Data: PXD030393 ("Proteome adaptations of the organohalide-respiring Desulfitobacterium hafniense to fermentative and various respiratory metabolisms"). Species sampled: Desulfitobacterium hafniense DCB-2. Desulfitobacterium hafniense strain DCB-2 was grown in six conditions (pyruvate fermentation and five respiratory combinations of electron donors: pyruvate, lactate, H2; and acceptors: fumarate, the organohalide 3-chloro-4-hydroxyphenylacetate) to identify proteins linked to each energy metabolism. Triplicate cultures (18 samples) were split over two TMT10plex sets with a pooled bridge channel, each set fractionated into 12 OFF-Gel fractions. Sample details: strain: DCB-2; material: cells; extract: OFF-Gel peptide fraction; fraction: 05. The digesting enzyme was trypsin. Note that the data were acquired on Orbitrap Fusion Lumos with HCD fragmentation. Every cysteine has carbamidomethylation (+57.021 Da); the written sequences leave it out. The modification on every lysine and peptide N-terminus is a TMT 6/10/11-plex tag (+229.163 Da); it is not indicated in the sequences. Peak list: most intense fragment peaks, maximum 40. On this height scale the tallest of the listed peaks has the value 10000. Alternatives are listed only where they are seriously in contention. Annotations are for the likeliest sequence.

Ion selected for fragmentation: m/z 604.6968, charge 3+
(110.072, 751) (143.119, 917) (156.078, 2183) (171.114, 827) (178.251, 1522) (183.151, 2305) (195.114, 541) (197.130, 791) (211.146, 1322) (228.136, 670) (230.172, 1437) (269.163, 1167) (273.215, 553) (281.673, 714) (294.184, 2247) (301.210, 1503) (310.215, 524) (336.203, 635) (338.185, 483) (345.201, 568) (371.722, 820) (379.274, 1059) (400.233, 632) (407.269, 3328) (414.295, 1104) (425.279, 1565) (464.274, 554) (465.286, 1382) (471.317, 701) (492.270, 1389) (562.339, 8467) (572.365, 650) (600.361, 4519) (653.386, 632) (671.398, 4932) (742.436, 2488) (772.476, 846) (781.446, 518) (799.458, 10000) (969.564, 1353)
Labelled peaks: y8++ (600.361) | b4 (799.458) | b4++ (400.233) | b4-H2O (781.446) | imm(H) (110.072) | tag ion (230.172)
Best hit: HVFWLNPLAEK
Confidence: speculative